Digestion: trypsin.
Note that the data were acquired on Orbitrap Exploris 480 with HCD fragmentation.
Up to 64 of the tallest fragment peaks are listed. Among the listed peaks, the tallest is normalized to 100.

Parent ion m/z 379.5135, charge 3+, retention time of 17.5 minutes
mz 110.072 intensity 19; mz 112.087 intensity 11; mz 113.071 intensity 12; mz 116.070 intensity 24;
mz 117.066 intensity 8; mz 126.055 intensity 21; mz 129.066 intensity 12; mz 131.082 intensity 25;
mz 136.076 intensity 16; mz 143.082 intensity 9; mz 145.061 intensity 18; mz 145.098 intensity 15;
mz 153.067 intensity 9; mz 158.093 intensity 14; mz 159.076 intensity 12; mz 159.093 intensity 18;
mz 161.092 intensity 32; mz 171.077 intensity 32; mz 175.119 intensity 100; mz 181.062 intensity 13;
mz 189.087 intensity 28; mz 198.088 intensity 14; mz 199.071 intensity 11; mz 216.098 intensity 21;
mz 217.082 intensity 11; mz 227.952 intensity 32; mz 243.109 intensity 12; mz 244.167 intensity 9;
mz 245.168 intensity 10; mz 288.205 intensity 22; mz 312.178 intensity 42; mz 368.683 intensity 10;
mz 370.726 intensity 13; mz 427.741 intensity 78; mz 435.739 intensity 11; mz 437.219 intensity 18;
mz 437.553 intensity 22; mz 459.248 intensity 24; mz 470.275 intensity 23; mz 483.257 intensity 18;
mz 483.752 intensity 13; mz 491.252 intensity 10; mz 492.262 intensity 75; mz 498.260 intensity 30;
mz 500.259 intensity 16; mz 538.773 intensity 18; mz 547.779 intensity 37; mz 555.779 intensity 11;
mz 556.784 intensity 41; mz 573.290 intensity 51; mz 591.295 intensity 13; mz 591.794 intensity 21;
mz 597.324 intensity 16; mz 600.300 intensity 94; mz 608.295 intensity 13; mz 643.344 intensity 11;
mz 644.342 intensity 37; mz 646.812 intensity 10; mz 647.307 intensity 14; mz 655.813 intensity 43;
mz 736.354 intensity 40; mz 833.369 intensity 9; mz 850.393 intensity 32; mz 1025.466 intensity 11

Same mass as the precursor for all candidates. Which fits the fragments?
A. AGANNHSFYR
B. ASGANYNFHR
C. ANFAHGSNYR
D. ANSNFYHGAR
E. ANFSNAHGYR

B
Number of matched b and y ions: 2 for A, 9 for B, 1 for C, 1 for D and 1 for E.

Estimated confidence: very high, 99%
Interpreted peaks: 175.119 = y1, 573.290 = y4, 312.178 = y2, 736.354 = y5, 850.393 = y6, 131.082 = a2, 459.248 = y3, 216.098 = b3, 110.072 = imm. H, 136.076 = imm. Y, 158.093 = y1-NH3, 198.088 = b3-H2O, 243.109 = GAN internal, 159.076 = b2, 112.087 = imm. R-NH3, 368.683 = y5++, 833.369 = y6-NH3